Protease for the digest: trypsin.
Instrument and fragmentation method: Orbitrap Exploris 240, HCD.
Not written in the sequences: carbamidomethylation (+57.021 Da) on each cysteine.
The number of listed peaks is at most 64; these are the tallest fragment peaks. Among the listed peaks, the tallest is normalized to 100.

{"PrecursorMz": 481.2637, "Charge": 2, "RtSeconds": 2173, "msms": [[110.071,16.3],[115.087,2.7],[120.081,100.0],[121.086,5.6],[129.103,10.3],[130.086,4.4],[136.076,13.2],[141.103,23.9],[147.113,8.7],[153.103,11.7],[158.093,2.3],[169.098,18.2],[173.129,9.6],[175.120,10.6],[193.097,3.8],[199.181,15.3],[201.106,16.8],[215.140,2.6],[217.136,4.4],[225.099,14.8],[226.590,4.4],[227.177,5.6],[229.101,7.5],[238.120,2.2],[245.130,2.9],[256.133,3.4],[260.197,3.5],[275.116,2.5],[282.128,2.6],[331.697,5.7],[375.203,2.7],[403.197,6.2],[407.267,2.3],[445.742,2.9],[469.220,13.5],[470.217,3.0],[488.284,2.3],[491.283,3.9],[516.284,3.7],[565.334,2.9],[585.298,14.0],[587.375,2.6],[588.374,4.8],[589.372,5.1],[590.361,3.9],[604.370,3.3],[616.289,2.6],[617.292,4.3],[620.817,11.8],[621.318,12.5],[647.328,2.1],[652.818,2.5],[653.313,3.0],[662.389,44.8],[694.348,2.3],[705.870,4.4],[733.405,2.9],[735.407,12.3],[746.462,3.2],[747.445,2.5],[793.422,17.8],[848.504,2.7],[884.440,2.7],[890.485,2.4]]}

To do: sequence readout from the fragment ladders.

Since the precursor at m/z 481.2637 has charge 2+, its neutral mass is 960.513 Da.

y series, reading in from the C-terminus, initial value water plus a proton (19.018):
y1 147.113: +128.095 = K
y2 260.197: +113.084 = L/I
y3 407.267: +147.070 = F
y5 565.334: +158.067 = tentatively A + S, or G + T, order unknown
y6 662.389: +97.055 = P
y7 793.422: +131.033 = M
y8 890.485: +97.063 = P
Step from the final y ion to the whole peptide (MH+): 71.04 = A

From these steps alone: APMP(158.067 Da)FLK. L is written for L/I.

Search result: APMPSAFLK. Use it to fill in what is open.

- SA: calculated 158.069, observed 158.067
The whole peptide comes to 960.510 Da, against 960.513 measured.

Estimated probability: 99%
Fragment assignments:
imm. F	120.081
y6	662.389
a2	141.103
b2	169.098
y7	793.422
int PM-CO	201.106
y1-H2O	129.103
y1	147.113
int PM	229.101
int PSAF	403.197
y6²⁺	331.697
imm. F isotope	121.086
y1-NH3	130.086
int PSAFL	516.284
y2	260.197
y8²⁺	445.742
y5	565.334
b3-H2O	282.128
y8	890.485
y3	407.267